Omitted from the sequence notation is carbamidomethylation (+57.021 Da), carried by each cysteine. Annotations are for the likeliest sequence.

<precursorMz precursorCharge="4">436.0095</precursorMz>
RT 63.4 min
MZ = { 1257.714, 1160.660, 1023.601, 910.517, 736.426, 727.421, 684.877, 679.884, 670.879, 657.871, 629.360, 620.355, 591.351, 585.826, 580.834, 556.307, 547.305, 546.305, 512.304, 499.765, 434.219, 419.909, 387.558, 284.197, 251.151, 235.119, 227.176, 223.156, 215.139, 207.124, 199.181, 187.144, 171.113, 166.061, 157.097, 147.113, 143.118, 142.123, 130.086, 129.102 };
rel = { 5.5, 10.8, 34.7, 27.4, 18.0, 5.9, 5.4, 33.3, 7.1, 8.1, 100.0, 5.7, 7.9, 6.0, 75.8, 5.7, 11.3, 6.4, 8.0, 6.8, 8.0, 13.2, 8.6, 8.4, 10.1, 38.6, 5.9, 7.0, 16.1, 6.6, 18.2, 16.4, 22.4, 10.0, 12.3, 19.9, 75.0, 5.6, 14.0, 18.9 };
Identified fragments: a2 = 129.102, y1-NH3 = 130.086, int(GL-CO) = 143.118, y1 = 147.113, b2 = 157.097, int(GL) = 171.113, int(IT-CO) = 187.144, int(LI-CO) = 199.181, int(PH-CO) = 207.124, int(IT) = 215.139, int(HL-CO) = 223.156, int(LI) = 227.176, int(PH) = 235.119, int(HL) = 251.151, int(GLI) = 284.197, y9+++ = 387.558, y10+++ = 419.909, y8++ = 512.304, y9++ = 580.834, y5 = 591.351, y10-H2O++ = 620.355, y10++ = 629.360, y11-H2O++ = 670.879, y11++ = 679.884, y12-H2O++ = 727.421, y12++ = 736.426, y7 = 910.517, y8 = 1023.601, y9 = 1160.660, y10 = 1257.714
Candidates: {"VGLITPHLYRPFSIK": "99%"}
Elemental formula: C84H133N21O19
Explained intensity: 90%
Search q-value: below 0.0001

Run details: Organisms in this study: Sulfurospirillum multivorans and Sulfurospirillum cavolei NBRC 109482. Conditions of this sample: material: cells; extract: crude extract, short SDS gel cleanup. Proteins were cut into peptides with trypsin. Acquired on Orbitrap Fusion with HCD.